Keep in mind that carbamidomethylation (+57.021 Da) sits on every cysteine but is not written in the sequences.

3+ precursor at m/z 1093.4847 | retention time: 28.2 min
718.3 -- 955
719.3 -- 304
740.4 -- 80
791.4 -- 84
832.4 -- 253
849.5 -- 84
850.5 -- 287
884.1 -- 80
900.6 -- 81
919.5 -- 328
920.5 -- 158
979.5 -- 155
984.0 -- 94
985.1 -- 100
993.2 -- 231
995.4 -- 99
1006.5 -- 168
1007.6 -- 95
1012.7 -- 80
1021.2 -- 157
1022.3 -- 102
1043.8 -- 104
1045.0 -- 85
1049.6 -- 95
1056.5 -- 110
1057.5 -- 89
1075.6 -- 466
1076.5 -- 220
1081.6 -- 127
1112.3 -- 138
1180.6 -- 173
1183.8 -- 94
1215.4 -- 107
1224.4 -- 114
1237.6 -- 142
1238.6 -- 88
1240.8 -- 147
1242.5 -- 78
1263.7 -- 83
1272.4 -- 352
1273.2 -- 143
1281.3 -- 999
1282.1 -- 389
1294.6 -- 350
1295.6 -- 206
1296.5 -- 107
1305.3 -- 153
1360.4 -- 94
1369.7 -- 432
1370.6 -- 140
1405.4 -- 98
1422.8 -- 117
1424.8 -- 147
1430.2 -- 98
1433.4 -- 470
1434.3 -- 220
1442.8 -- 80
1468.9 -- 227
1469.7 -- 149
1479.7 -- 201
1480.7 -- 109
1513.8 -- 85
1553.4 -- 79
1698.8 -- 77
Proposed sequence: EAAAAGAGAEDAAGKEAADATGGAGGSSSSNPGGSSSAR [near certain]
Formula: C126H204N44O59; Calculated mass: 3277.4315 Da; Error: +0.2 ppm; Source protein: type I protein arginine methyltransferase (CHLRE_02g141626v5, A0A2K3E4A6); Protein positions: 686-724; Species: Chlamydomonas reinhardtii
Peaks accounted for: 718.3 is y(8) | 719.3 is y(8) isotope | 740.4 is y(18)++ | 832.4 is y(9) | 884.1 is y(21)++ | 900.6 is b(21)++ | 919.5 is y(10) | 920.5 is y(10) isotope | 984.0 is b(24)-H2O++ | 993.2 is b(24)++ | 1006.5 is y(11) | 1007.6 is y(11) isotope | 1012.7 is b(25)-H2O++ | 1056.5 is b(13) | 1057.5 is b(13) isotope | 1112.3 is y(26)++ | 1180.6 is y(13) or b(29)++ | 1224.4 is b(30)++ | 1237.6 is y(14) | 1238.6 is y(14) isotope | 1240.8 is y(29)++ | 1272.4 is b(31)-H2O++ | 1281.3 is b(31)++ | 1294.6 is y(15) | 1295.6 is y(15) isotope | 1305.3 is y(30)++ | 1422.8 is y(17) | 1430.2 is b(35)++ | 1433.4 is y(34)++ | 1468.9 is y(35)++ | 1479.7 is y(18) | 1480.7 is y(18) isotope | 1698.8 is b(20)

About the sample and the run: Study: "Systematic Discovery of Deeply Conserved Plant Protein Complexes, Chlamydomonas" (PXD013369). Taxon: Chlamydomonas reinhardtii. The sample: run type: fraction series; material: whole cells; fraction: 50. Digested with trypsin. Fragmentation was done with CID. Fragments were measured at unit resolution, so match them within 0.5 m/z.